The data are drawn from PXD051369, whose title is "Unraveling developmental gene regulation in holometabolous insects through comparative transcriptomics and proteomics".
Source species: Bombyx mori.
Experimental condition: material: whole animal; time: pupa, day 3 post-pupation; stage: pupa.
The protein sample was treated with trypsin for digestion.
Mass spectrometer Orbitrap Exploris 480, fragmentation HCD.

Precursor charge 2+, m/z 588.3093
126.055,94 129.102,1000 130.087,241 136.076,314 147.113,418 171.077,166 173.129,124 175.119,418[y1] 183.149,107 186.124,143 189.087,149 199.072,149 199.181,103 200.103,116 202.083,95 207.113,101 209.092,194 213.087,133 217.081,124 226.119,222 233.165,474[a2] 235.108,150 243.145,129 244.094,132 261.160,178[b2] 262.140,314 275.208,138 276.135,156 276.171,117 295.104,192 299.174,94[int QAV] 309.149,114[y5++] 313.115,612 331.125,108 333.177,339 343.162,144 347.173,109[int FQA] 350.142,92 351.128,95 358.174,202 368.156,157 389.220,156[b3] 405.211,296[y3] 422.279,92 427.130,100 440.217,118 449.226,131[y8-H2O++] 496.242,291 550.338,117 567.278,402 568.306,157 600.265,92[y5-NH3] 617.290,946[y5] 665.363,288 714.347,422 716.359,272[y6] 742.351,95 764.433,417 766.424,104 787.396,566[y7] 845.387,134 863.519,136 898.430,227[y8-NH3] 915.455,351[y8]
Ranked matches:
#1 LFQAVPDTER (99%)
Chemical formula: C52H82N14O17
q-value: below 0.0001
From protein: Serine/threonine-protein phosphatase (Q1HPV3)
Organism: Bombyx mori
Stretches of unproven order: L1-F2, P6-D7, T8-E9
Likely also present: NKDPLNDTVVDQFKK/3 at m/z 587.65, with 147.113 [y1], 243.145 [b2], 275.208 [y2], 358.174 [b3], 422.279 [y3], 550.338 [y4], 568.306 [b5], 665.363 [y5], 764.433 [y6]